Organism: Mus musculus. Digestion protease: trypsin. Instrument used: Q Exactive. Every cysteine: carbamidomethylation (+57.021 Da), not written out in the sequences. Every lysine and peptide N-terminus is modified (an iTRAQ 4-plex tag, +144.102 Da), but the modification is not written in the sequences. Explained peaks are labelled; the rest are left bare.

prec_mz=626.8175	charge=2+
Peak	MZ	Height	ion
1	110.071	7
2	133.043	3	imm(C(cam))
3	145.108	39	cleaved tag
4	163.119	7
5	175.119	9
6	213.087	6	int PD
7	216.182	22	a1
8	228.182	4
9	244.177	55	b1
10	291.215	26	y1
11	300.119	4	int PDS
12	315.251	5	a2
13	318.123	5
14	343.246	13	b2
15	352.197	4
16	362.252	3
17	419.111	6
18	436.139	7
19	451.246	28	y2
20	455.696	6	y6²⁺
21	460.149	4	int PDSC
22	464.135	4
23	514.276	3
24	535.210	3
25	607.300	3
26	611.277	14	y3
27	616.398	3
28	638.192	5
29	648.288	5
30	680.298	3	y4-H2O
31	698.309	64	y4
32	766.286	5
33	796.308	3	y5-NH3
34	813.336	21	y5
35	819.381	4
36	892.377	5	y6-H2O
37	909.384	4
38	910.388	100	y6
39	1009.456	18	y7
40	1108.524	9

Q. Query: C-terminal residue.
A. Lysine, K.

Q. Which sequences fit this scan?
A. VVPDSCCK, near certain, 99%

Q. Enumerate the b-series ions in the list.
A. b1 and b2.

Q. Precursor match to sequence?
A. The calculated m/z is 626.8170, so the error is +0.7 ppm.